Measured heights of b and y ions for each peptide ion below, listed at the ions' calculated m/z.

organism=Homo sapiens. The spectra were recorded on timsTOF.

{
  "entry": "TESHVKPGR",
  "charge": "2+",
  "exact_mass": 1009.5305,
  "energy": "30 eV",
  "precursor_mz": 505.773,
  "masses": [455.19, 457.29, 554.26, 556.36, 693.42, 780.45],
  "heights": [56, 100, 64, 70, 56, 19],
  "ion": ["b4+", "y4+", "b5+", "y5+", "y6+", "y7+"]
}

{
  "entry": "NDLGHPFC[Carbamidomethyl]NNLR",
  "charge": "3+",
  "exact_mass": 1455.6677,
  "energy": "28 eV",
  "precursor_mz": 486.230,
  "masses": [402.25, 516.29, 557.76, 614.31, 671.82, 676.32, 823.39, 920.44],
  "heights": [41, 83, 58, 37, 90, 100, 32, 60],
  "ion": ["y3+", "y4+", "y9++", "y10++", "y11++", "y5+", "y6+", "y7+"]
}

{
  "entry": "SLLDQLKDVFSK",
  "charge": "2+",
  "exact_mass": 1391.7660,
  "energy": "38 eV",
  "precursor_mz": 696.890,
  "masses": [234.14, 314.21, 429.23, 480.28, 557.29, 595.31, 670.38, 723.40, 836.49, 913.50, 964.55, 1012.57, 1079.57, 1159.64, 1192.66],
  "heights": [82, 100, 47, 99, 50, 46, 48, 39, 84, 39, 32, 36, 81, 42, 51],
  "ion": ["y2+", "b3+", "b4+", "y4+", "b5+", "y5+", "b6+", "y6+", "y7+", "b8+", "y8+", "b9+", "y9+", "b10+", "y10+"]
}

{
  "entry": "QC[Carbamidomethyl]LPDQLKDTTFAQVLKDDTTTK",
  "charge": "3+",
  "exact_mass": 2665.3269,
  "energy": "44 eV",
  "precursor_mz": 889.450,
  "masses": [289.10, 349.21, 402.18, 450.26, 565.28, 600.29, 610.33, 614.26, 680.31, 724.35, 759.87, 808.40, 842.43, 906.47, 921.49, 1020.56, 1027.04, 1133.08, 1148.62],
  "heights": [64, 57, 55, 46, 26, 38, 28, 100, 35, 67, 94, 51, 41, 7, 31, 54, 54, 53, 25],
  "ion": ["b2+", "y3+", "b3+", "y4+", "y5+", "b10++", "y11++", "b5+", "y6+", "b12++", "b13++", "y7+", "y15++", "y16++", "y8+", "y9+", "y18++", "y20++", "y10+"]
}

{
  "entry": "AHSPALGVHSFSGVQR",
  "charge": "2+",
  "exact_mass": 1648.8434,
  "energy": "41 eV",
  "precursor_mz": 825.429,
  "masses": [296.14, 693.37, 917.46, 957.49, 1016.53, 1073.55, 1354.72],
  "heights": [100, 83, 44, 66, 45, 54, 9],
  "ion": ["b3+", "y6+", "y8+", "b10+", "y9+", "y10+", "y13+"]
}

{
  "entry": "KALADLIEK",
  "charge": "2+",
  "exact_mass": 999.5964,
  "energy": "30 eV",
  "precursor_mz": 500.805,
  "masses": [612.37, 617.35, 688.39, 801.47, 854.50, 872.51],
  "heights": [37, 70, 100, 31, 44, 29],
  "ion": ["b6+", "y5+", "y6+", "y7+", "b8+", "y8+"]
}

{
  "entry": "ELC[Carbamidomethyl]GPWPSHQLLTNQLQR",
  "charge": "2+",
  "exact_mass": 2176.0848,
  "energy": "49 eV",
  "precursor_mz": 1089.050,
  "masses": [743.32, 759.41, 872.49, 1113.64, 1633.78],
  "heights": [100, 61, 48, 28, 25],
  "ion": ["b6+", "y6+", "y7+", "y9+", "b14+"]
}

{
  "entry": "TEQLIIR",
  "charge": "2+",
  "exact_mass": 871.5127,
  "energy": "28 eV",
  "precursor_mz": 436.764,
  "masses": [288.20, 359.16, 401.29, 514.37, 642.43, 771.47],
  "heights": [64, 81, 81, 100, 92, 43],
  "ion": ["y2+", "b3+", "y3+", "y4+", "y5+", "y6+"]
}

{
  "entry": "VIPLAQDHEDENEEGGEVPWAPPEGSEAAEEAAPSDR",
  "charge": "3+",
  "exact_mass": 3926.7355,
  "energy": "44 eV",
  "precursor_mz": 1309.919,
  "masses": [377.18, 474.23, 545.27, 616.30, 745.35, 806.86, 842.38, 874.39, 931.91, 945.43, 981.44, 983.94, 1029.97, 1145.51, 1158.52],
  "heights": [16, 70, 33, 13, 34, 69, 42, 50, 60, 29, 76, 100, 47, 6, 53],
  "ion": ["y3+", "y4+", "y5+", "y6+", "y7+", "y16++", "y17++", "y8+", "b17++", "y9+", "b18++", "y19++", "b19++", "y11+", "b21++"]
}

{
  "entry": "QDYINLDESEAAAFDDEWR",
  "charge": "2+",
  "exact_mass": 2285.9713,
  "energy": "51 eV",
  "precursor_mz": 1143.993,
  "masses": [407.16, 520.24, 634.28, 938.40, 1080.47],
  "heights": [72, 100, 74, 59, 52],
  "ion": ["b3+", "b4+", "b5+", "y7+", "y9+"]
}

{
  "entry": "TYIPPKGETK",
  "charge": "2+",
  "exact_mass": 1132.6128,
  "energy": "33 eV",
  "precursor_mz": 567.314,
  "masses": [248.16, 265.12, 377.20, 378.20, 434.22, 562.32, 572.31, 659.37, 756.43, 757.42, 869.51, 886.47, 1032.57],
  "heights": [10, 14, 3, 6, 5, 13, 4, 23, 100, 26, 18, 4, 6],
  "ion": ["y2+", "b2+", "y3+", "b3+", "y4+", "y5+", "b5+", "y6+", "y7+", "b7+", "y8+", "b8+", "y9+"]
}